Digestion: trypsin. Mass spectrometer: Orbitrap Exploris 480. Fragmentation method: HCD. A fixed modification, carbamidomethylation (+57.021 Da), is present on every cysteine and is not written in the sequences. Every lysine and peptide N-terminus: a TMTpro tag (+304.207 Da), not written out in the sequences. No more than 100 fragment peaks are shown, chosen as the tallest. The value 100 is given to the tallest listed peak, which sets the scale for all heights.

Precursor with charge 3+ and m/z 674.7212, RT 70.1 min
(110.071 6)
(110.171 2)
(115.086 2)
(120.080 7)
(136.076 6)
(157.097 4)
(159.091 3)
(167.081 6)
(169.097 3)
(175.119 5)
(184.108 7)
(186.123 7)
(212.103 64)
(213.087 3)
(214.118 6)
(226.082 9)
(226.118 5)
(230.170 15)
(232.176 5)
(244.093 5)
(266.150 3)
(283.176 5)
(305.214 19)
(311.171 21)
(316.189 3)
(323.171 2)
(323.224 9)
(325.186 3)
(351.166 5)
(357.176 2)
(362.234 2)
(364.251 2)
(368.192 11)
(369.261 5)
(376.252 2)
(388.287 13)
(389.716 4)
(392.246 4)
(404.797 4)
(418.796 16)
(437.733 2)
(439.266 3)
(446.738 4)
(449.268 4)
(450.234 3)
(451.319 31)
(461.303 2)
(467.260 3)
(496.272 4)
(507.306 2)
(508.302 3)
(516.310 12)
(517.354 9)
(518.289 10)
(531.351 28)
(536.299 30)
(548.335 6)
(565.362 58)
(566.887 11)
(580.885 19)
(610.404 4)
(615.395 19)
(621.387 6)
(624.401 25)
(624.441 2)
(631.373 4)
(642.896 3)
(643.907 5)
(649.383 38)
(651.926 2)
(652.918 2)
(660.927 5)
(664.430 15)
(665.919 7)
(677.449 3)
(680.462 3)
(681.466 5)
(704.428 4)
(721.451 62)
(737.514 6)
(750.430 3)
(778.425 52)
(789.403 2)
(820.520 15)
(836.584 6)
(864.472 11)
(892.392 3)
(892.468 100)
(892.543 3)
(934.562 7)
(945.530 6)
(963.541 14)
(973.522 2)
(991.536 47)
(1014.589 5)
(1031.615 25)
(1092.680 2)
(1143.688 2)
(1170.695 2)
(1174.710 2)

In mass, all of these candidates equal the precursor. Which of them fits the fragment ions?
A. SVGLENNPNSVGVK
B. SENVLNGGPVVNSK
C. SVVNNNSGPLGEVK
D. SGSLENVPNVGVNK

Selected: D, SGSLENVPNVGVNK. How many b and y ions match? 3 for A, 2 for B, 3 for C and 15 for D.

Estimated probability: 0.99
Fragment assignments:
y1 451.319
y2 565.362
y3 664.430
y4 721.451
y5 820.520
y6 934.562
y7 1031.615
y7(2+) 516.310
b1 392.246
b2 449.268
b3 536.299
b4 649.383
b5 778.425
b6 892.468
b7 991.536
y2-NH3 548.335
y4-NH3 704.428
y7-NH3 1014.589
b3-H2O 518.289
b4-H2O 631.373
b7-H2O 973.522
a1 364.251
a3 508.302
a4 621.387
a5 750.430
a6 864.472
a7 963.541
int(VG) 157.097
int(PN-CO) 184.108
int(NV-CO) 186.123
int(PN) 212.103
int(NV) 214.118
int(EN-H2O) 226.082
int(EN) 244.093
int(NVP) 311.171
int(LEN) 357.176
int(PNVG) 368.192
int(PNVGV) 467.260
cleaved tag 305.214